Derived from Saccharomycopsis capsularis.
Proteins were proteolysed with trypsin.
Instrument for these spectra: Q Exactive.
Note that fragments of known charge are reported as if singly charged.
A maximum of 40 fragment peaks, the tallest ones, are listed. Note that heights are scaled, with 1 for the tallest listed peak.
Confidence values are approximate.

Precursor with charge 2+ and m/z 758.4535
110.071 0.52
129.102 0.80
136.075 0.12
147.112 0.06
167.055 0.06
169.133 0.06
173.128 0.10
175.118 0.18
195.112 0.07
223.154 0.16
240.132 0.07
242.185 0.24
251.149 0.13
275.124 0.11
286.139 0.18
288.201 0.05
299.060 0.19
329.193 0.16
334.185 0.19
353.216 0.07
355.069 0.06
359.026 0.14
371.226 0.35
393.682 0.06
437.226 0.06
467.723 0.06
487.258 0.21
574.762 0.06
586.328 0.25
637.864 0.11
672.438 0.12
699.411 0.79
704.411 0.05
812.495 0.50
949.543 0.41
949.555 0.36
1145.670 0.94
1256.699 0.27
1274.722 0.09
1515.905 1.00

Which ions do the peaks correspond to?
175.118 y1+, 329.193 y3+, 487.258 y5+, 586.328 y6+, 699.411 y7+, 812.495 y8+, 949.555 y9+, 1145.670 y11+, 1274.722 y12+, 637.864 y12++, 242.185 b2+, 371.226 b3+, 704.411 b6+, 1256.699 y12-H2O+, 353.216 b3-H2O+, 223.154 HI-CO internal, 251.149 HI internal, 334.185 PVH internal, 110.071 imm H

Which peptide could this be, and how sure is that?
LKEPVHILVGTPGR (0.99)

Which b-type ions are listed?
b2, b3 and b6.

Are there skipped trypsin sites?
Yes; the enzyme missed 1, after K2.

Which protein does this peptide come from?
ATP-dependent RNA helicase DHH1 (DASC09_008860, A0AAV5QFQ7, Saccharomycopsis crataegensis), residues 145 to 158.

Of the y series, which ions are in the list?
y1, y3, y5, y6, y7, y8, y9, y11 and y12.